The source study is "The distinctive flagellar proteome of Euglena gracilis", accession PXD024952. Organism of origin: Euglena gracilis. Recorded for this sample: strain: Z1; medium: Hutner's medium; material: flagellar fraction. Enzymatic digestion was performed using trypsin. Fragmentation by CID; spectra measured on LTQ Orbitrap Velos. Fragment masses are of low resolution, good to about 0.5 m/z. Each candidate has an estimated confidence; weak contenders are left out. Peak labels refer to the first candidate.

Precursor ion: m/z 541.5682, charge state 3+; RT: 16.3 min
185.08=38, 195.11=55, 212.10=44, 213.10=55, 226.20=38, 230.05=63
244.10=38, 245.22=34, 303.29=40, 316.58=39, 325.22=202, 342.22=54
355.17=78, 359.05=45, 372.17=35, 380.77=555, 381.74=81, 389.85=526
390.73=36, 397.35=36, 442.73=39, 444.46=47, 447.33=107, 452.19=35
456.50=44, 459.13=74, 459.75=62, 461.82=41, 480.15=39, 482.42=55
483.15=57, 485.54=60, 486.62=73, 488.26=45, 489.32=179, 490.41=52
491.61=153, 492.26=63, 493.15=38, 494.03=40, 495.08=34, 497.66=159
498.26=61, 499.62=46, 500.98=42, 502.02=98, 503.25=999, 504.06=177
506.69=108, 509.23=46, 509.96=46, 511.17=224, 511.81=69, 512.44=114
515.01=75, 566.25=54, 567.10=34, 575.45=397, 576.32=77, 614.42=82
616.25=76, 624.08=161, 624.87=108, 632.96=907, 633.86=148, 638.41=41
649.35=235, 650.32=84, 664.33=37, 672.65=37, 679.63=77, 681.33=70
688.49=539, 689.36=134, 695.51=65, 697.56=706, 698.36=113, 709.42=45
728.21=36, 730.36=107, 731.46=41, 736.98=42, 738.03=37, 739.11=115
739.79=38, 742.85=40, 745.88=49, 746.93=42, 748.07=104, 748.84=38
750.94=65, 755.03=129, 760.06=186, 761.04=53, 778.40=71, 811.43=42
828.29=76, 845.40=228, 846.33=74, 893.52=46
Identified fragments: 303.29 = y2, 489.32 = y3, 649.35 = y4, 325.22 = y4^2, 778.40 = y5, 389.85 = y5^2, 893.52 = y6, 447.33 = y6^2, 511.17 = y7^2, 575.45 = y8^2, 632.96 = y9^2, 697.56 = y10^2, 503.25 = y11^3, 230.05 = b2, 359.05 = b3, 730.36 = b6, 845.40 = b7, 739.11 = b11^2, 688.49 = y10-18^2, 490.41 = y3 M+1, 650.32 = y4 M+1, 731.46 = b6 M+1, 846.33 = b7 M+1
Rank 1: DNEDKQDEC[Carbamidomethyl]WRK
Certainty: secure
PTMs: carbamidomethylation on C9
Elemental formula: C65H99N21O26S
Theoretical neutral mass: 1621.6791 Da
Explained intensity: 52%
Bonds covered: 11 of 11
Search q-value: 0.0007
Observed mass: 1621.683 Da
Order not fixed by the main ion series: none